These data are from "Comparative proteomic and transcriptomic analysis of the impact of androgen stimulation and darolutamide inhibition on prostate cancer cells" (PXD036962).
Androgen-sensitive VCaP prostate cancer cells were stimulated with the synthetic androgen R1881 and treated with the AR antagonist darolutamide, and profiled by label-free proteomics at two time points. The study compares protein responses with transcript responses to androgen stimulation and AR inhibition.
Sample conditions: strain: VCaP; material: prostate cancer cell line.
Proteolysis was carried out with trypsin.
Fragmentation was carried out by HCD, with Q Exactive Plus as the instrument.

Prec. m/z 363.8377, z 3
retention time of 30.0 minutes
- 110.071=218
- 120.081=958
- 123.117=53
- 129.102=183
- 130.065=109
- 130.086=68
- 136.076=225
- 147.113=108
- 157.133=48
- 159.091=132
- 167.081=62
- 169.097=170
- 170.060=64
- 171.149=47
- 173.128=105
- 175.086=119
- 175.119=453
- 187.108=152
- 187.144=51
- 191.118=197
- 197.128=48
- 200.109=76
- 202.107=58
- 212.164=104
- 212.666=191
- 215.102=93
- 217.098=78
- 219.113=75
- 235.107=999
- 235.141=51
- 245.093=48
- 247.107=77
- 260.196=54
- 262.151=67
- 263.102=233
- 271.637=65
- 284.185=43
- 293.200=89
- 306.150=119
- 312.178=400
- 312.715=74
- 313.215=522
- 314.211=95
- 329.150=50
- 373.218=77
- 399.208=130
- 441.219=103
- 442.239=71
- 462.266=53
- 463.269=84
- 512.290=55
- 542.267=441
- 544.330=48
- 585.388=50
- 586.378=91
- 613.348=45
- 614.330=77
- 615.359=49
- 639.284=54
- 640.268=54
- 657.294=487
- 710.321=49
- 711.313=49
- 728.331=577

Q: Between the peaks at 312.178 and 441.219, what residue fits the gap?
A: It works out to 129.041, which fits glutamate (E) (residue mass 129.043).

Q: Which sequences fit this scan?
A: VDFADTEHR
Confidence in the match: 0.99

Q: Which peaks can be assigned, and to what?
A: {"110.071": "imm H", "120.081": "imm F", "175.119": "y1", "187.108": "a2", "191.118": "internal FA-CO", "215.102": "b2", "219.113": "internal FA", "235.107": "internal DF-CO", "263.102": "internal DF", "271.637": "y4 2+", "312.178": "y2", "329.150": "y5 2+", "441.219": "y3", "542.267": "y4", "639.284": "y5-H2O", "640.268": "y5-NH3", "657.294": "y5", "710.321": "y6-H2O", "728.331": "y6"}

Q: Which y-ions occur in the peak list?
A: y1, y2, y3, y4, y5 and y6.

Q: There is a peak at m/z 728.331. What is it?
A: m/z 728.331: y6, the last 6 residues (ADTEHR), charge 1+.

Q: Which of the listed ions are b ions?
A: b2.

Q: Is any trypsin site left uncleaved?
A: No, none.